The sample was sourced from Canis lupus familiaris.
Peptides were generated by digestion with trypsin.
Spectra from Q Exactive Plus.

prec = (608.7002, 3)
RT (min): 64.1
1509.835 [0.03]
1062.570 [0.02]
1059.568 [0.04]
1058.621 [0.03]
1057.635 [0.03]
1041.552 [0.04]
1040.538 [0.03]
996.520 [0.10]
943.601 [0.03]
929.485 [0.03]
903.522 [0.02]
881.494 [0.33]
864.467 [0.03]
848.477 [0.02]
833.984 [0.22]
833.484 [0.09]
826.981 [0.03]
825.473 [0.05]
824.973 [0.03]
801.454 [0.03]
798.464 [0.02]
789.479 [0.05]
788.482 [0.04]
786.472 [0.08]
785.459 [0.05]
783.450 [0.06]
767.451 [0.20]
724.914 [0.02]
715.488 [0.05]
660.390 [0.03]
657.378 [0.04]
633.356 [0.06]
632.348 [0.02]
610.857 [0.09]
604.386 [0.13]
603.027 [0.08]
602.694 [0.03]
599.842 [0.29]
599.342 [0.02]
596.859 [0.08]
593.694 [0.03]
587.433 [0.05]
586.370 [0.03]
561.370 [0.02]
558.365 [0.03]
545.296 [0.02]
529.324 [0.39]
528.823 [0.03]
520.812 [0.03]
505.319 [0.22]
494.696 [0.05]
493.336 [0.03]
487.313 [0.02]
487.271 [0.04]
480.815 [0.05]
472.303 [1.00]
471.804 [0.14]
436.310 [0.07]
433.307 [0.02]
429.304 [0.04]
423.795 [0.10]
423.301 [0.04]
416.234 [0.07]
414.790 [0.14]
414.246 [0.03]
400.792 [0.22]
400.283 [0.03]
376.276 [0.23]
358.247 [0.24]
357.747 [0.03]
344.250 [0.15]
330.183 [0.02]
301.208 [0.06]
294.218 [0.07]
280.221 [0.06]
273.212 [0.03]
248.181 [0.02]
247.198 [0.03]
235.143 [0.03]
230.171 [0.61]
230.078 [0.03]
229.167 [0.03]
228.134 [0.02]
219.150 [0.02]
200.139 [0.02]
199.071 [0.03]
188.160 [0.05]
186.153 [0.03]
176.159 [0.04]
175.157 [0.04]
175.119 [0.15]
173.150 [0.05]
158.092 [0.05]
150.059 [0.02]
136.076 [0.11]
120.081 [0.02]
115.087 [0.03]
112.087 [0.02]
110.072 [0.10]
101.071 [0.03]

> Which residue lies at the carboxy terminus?
Lysine [K].

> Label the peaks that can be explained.
376.276 [y1], 505.319 [y2], 604.386 [y3], 767.451 [y4], 881.494 [y5], 996.520 [y6], 587.433 [b1], 294.218 [b1(2+)], 715.488 [b2], 358.247 [b2(2+)], 414.790 [b3(2+)], 943.601 [b4], 472.303 [b4(2+)], 1057.635 [b5], 529.324 [b5(2+)], 610.857 [b6(2+)], 660.390 [b7(2+)], 724.914 [b8(2+)], 487.313 [y2-H2O], 864.467 [y5-NH3], 520.812 [b5-NH3(2+)], 602.694 [p-H2O(3+)], 603.027 [p-NH3(3+)], 230.078 [int(N[Deamidated]N)], 101.071 [imm. Q], 136.076 [imm. Y], 230.171 [cleaved tag]

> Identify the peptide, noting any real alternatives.
[TMT6plex]-K[TMT6plex]QIN[Deamidated]NYVEK[TMT6plex]
Assignment confidence: 0.99